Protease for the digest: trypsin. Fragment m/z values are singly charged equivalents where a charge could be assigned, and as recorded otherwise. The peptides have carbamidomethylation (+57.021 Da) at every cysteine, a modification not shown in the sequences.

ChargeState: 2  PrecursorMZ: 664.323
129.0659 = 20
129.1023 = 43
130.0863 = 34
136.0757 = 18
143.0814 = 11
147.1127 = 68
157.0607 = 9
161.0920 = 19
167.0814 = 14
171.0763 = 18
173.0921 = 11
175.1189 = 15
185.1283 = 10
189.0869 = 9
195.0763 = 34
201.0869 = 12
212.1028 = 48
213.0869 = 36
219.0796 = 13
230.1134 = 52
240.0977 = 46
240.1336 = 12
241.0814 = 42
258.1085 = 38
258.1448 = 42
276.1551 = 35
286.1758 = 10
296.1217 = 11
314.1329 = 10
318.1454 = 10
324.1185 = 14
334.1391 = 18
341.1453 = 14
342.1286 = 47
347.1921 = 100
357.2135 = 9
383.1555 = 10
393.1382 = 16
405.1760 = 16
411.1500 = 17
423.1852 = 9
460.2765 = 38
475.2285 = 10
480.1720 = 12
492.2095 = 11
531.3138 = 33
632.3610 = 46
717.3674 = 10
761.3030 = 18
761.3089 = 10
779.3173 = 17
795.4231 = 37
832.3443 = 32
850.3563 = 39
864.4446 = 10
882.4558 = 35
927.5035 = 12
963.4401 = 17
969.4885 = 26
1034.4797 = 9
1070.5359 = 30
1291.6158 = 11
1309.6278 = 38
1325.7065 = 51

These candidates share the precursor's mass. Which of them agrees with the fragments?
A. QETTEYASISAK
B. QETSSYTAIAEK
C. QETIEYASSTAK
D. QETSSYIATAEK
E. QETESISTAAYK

Best fit: B

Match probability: 0.99
Explained peaks: 129.10 y1-H2O | 130.09 y1-NH3 | 136.08 Imm-Y | 147.11 y1 | 161.09 int(TS-CO) | 171.08 int(TS-H2O) | 173.09 int(TA) | 185.13 int(AI) | 189.09 int(TS) | 201.09 int(AE) | 230.11 a2 | 240.10 b2-H2O | 241.08 b2-NH3 | 258.11 b2 | 258.14 y2-H2O | 276.16 y2 | 286.18 int(TAI) | 341.15 b3-H2O | 342.13 b3-NH3 | 347.19 y3 | 357.21 int(TAIA) | 423.19 int(SYTA) | 460.28 y4 | 531.31 y5 | 632.36 y6 | 779.32 b7-H2O | 795.42 y7 | 850.36 b8-H2O | 864.44 y8-H2O | 882.46 y8 | 963.44 b9-H2O | 969.49 y9 | 1034.48 b10-H2O | 1070.54 y10